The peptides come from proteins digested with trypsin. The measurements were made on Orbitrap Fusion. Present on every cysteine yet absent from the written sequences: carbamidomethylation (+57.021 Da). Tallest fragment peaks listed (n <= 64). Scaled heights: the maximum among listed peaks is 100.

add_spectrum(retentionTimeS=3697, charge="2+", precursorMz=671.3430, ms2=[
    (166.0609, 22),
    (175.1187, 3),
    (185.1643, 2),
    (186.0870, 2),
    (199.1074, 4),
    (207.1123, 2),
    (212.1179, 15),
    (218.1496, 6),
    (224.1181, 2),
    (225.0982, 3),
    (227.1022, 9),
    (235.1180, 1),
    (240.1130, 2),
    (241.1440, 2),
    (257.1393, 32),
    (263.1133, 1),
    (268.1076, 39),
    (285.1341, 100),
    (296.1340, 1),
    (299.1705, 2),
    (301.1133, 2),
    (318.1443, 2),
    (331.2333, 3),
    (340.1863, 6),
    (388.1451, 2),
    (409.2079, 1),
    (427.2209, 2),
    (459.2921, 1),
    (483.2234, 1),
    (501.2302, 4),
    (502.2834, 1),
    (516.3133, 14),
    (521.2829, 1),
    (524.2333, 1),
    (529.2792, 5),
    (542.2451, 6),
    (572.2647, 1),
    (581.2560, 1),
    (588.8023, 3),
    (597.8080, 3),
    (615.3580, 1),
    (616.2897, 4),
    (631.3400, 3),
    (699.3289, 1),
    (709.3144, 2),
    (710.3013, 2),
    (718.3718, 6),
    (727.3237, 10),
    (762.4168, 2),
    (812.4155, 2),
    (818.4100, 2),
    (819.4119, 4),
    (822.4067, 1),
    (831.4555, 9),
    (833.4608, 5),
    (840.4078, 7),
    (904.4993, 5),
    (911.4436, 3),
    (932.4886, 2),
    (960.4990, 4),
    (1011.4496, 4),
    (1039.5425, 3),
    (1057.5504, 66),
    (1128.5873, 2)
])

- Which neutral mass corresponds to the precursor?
  1340.671 Da, from (m/z − 1.00728) × 2.

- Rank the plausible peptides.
  FHPELSDGQIAK - 99%

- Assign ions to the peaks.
  218.1496 [y2], 331.2333 [y3], 459.2921 [y4], 516.3133 [y5], 631.3400 [y6], 718.3718 [y7], 831.4555 [y8], 960.4990 [y9], 1057.5504 [y10], 529.2792 [y10 2+], 597.8080 [y11 2+], 285.1341 [b2], 1011.4496 [b9], 1039.5425 [y10-H2O], 588.8023 [y11-H2O 2+], 257.1393 [a2], 186.0870 [internal-GQ], 199.1074 [internal-PE-CO], 227.1022 [internal-PE], 235.1180 [internal-HP], 299.1705 [internal-GQI], 301.1133 [internal-DGQ], 340.1863 [internal-PEL], 388.1451 [internal-SDGQ], 427.2209 [internal-PELS], 542.2451 [internal-PELSD]
Probably mixed in: VISHAAFLGQAAR (2+), giving 175.1187 [y1], 615.3580 [y6], 833.4608 [y8], 904.4993 [y9], 1128.5873 [y11]